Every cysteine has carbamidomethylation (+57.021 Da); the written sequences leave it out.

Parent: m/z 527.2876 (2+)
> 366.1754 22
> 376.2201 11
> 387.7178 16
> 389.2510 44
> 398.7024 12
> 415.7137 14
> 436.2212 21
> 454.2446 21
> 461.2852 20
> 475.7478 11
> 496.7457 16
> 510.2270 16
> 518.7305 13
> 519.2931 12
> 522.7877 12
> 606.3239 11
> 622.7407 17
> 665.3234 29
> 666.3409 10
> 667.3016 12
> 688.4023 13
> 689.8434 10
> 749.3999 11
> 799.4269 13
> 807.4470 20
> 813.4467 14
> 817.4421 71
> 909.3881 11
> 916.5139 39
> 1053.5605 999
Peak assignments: 366.1754 b3, 389.2510 y2, 665.3234 b6, 688.4023 y5, 799.4269 y6-H2O, 817.4421 y6, 916.5139 y7
Top candidate: HVEAIDK[hydroxyisobutyryl]R
Estimated confidence: 40%
Measured neutral mass: 1052.561 Da

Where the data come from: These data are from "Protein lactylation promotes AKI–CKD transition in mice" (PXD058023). Taxonomy: Mus musculus. Proteins were subjected to digestion with trypsin. Measured on timsTOF Pro. The peak lists were processed by MaxQuant, which moves fragments of known charge to their 1+ m/z.